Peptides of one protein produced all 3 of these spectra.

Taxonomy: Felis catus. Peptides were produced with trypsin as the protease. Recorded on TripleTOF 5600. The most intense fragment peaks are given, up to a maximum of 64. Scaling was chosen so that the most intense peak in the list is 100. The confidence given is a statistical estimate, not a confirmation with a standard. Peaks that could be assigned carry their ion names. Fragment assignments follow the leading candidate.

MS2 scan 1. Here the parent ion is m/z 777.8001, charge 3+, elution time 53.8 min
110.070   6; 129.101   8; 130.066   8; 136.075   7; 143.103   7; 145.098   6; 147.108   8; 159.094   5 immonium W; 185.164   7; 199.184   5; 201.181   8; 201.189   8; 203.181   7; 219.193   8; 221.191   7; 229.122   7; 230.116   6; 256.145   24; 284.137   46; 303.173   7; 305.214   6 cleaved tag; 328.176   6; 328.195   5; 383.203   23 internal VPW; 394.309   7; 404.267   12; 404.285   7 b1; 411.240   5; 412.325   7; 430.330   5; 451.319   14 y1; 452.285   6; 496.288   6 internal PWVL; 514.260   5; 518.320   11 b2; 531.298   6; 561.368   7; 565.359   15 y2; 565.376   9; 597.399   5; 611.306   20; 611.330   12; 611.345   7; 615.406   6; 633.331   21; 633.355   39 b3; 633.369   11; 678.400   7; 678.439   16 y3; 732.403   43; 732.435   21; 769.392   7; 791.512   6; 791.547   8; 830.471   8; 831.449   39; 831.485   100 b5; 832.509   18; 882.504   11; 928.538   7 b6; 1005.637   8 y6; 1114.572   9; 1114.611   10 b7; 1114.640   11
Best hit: [iTRAQ8plex]-VNDVVPWVLDVILNK[iTRAQ8plex] (prob. 99%)

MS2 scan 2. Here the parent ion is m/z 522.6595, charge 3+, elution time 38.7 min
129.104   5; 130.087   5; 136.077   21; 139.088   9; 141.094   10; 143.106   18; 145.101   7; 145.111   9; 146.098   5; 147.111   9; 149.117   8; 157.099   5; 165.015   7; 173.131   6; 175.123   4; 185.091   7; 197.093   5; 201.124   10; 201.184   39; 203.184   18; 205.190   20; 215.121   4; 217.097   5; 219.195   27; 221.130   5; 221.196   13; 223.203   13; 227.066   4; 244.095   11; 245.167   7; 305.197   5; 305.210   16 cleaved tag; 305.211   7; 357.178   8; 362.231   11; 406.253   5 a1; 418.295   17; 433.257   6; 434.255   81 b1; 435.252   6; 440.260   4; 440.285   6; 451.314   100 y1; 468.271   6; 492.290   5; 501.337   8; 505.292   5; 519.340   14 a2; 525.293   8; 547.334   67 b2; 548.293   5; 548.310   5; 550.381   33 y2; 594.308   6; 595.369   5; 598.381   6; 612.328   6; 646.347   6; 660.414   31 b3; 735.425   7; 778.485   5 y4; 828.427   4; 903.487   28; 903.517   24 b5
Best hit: [iTRAQ8plex]-EILQDLVK[iTRAQ8plex] (prob. 99%)

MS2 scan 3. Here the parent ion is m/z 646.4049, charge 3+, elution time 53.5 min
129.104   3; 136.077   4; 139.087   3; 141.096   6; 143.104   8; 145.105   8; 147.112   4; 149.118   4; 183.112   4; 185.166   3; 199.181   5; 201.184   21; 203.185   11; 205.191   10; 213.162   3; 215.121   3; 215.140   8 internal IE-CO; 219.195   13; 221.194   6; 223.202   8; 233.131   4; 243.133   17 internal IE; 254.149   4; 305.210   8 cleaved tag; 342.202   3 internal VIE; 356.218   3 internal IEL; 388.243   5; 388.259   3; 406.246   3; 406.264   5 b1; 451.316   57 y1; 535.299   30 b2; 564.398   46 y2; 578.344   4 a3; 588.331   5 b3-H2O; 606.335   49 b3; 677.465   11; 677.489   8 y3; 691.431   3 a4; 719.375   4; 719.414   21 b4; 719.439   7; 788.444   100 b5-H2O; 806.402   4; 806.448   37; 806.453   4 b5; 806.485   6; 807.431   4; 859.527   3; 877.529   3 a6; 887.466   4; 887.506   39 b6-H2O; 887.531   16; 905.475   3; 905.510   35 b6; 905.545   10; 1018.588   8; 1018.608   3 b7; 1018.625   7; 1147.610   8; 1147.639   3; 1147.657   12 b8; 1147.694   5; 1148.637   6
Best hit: [iTRAQ8plex]-TEALSVIELLLK[iTRAQ8plex] (prob. 99%)

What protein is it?
Ecm29 proteasome adaptor and scaffold (ECPAS, A0ABI7WG39).